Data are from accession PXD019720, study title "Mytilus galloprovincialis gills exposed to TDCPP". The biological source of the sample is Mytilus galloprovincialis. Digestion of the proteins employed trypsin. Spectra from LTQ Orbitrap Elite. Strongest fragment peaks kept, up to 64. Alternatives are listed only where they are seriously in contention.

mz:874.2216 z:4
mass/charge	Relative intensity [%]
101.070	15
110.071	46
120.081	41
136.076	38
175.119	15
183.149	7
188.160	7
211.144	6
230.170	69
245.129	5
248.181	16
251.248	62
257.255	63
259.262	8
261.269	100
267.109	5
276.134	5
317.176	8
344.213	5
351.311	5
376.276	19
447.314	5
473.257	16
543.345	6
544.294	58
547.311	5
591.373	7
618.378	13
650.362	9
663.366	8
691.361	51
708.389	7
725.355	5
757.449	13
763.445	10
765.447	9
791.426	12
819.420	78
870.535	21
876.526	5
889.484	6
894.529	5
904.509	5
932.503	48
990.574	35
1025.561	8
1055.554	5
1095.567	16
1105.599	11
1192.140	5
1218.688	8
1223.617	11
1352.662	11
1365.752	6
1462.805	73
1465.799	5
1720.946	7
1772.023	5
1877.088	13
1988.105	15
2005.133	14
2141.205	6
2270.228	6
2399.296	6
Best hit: [TMT6plex]-NEAFQLYQEHQGK[TMT6plex]PFLDNLLNFITR
Chance of being right: 0.99
Lower-ranked matches: none found
Calculated monoisotopic mass: 3492.8560 Da | Error: +0.4 ppm | Matched intensity: 63% | Protein match: Nucleoside-diphosphate kinase (MGAL_10B068071, A0A8B6C6M3) | Location: 132-156 | Protein's organism: Mytilus galloprovincialis | Residues the ladder does not order: G12-K13, N21-T24
Assigned peaks: 101.070 is imm. Q; 110.071 is imm. H; 120.081 is imm. F; 136.076 is imm. Y; 175.119 is y1; 230.170 is intact tag; 245.129 is int. PF; 267.109 is int. EH; 276.134 is int. FQ; 344.213 is b1; 473.257 is b2; 543.345 is int. QGK[TMT6plex]; 544.294 is b3; 650.362 is y5; 663.366 is a4; 691.361 is b4; 763.445 is y6; 791.426 is a5; 819.420 is b5; 876.526 is y7; 904.509 is a6; 932.503 is b6; 990.574 is y8; 1095.567 is b7; 1105.599 is y9; 1218.688 is y10; 1223.617 is b8; 1352.662 is b9; 1365.752 is y11; 1462.805 is y12; 1877.088 is y14; 1988.105 is y15-17; 2005.133 is y15; 2399.296 is y18